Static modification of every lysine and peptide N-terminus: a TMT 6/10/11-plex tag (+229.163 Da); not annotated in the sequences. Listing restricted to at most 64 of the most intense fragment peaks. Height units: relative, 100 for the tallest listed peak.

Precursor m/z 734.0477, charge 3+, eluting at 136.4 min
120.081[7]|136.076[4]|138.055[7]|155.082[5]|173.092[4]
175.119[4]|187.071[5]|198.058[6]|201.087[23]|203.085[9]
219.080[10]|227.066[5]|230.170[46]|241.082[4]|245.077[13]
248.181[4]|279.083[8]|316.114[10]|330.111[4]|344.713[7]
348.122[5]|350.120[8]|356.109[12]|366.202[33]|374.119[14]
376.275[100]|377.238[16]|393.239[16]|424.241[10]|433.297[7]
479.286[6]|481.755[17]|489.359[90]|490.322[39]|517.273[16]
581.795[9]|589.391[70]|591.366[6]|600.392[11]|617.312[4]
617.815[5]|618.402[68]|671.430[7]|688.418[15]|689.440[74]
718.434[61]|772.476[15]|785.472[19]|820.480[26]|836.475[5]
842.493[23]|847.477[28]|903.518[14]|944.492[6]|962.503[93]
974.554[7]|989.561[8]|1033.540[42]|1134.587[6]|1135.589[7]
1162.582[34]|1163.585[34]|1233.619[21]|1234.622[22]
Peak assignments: y1 +K at 376.275, y2 +L at 489.359, y3 +E at 618.402, y4 +A at 689.440, y5 +M at 820.480, b1 +F at 377.238, b2 +L at 490.322, b3 +V at 589.391, b4 +E at 718.434, b5 +E at 847.477, b6 +D at 962.503, b7 +A at 1033.540, b8 +E at 1162.582, b9 +A at 1233.619, y3-H2O at 600.392, y4-H2O at 671.430, y6-CH4SO at 903.518, y7-CH4SO at 974.554, b6-H2O at 944.492, a8 at 1134.587, AE-CO internal at 173.092, DA internal at 187.071, AE internal at 201.087, MA internal at 203.085, AM(ox) internal at 219.080, ED-H2O internal at 227.066, ED internal at 245.077, M(ox)M internal at 279.083, EDA internal at 316.114, EAM(ox)-H2O internal at 330.111, EAM(ox) internal at 348.122, AM(ox)M internal at 350.120, EED-H2O internal at 356.109, EED internal at 374.119, immonium F at 120.081, intact tag at 230.170, a8 13C at 1135.589, b8 13C at 1163.585, b9 13C at 1234.622
Top hit: FLVEEDAEAM(ox)MAELK
Conf.: 0.75
Could also be: FLVEEDAEAMM(ox)AELK (0.20)
Positional isomers that this scan does not fully resolve.
Species: Drosophila melanogaster | Precursor neutral mass: 2199.121 Da

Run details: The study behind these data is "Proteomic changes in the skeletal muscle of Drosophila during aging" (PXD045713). This sample is of Drosophila melanogaster origin. Proteolysis was carried out with trypsin. Instrument used: Orbitrap Fusion. Fragmentation used: HCD.